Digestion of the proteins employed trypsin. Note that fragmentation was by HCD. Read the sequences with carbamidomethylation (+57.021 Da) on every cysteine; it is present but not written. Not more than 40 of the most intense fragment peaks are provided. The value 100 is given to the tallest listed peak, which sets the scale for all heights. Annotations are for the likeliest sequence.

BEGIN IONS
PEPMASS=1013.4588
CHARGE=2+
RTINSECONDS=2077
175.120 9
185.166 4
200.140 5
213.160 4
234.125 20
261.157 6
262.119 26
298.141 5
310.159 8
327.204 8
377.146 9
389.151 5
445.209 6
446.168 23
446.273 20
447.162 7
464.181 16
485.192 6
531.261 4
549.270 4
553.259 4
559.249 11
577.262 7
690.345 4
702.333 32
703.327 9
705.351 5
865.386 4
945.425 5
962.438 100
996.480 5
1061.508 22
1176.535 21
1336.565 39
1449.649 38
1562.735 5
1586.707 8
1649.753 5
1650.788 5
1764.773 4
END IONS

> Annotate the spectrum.
175.12: y1+ +R
446.27: y4+ +GTL
705.35: y7+ +SGD
865.39: y8+ +C
962.44: y9+ +P
1061.51: y10+ +V
531.26: y10++
1176.54: y11+ +D
1336.57: y12+ +C
1449.65: y13+ +L
1562.74: y14+ +I
1649.75: y15+ +S
262.12: b2+ +NF
377.15: b3+ +D
464.18: b4+ +S
577.26: b5+ +I
690.35: b6+ +L
446.17: b4-H2O+
559.25: b5-H2O+
234.13: a2+
549.27: a5+
389.15: int. LCD

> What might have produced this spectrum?
NFDSILCDVPCSGDGTLR
Confidence in the match: 99%
Alternative assignments: none in contention

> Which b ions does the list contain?
b2, b3, b4, b5 and b6.

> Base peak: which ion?
It is y9+ at m/z 962.438: the last 9 residues (PCSGDGTLR), charge 1+.